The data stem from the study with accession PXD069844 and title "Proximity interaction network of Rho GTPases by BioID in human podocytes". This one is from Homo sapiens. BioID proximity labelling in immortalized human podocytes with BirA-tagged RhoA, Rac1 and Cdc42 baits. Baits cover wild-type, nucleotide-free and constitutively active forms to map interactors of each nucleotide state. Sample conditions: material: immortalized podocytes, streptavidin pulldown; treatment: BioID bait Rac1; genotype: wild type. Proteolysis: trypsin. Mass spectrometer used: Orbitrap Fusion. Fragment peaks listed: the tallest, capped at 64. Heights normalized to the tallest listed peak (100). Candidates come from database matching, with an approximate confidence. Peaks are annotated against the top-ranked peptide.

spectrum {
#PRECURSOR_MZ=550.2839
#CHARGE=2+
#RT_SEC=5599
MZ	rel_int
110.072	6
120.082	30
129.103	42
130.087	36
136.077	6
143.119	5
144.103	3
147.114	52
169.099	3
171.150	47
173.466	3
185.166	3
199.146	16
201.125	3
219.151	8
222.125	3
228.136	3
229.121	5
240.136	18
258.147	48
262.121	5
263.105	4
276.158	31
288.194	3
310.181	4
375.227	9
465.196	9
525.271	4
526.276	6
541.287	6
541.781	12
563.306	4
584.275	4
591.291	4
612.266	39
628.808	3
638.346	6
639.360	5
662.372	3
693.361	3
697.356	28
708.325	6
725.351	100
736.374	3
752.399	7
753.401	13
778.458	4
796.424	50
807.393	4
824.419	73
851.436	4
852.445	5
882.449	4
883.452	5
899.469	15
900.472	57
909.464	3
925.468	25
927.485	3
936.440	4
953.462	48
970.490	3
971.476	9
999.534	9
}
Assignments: 725.351 b5, 824.419 b6, 147.114 y1, 796.424 a6, 258.147 y2-H2O, 953.462 b7, 129.103 y1-H2O, 612.266 b4, 130.087 y1-NH3, 276.158 y2, 120.082 imm. F, 697.356 a5, 925.468 a7, 541.781 parent-NH3 2+, 375.227 y3, 465.196 b3, 541.287 parent-H2O 2+, 708.325 b5-NH3, 229.121 VE internal, 807.393 b6-NH3, 936.440 b7-NH3, 201.125 VE-CO internal
Hits:
#1 RFC[+58.0055]FLVEK | high
Mods: carboxymethylation on C3
Calculated monoisotopic mass: 1098.5532 Da
Error: +0.0 ppm
Bond coverage: 5 of 7
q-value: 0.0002
Protein match: BAR/IMD domain-containing adapter protein 2 (BAIAP2, Q9UQB8)
Position in protein: 193-200
Observed mass: 1098.553 Da
Residues the ladder does not order: R1-C3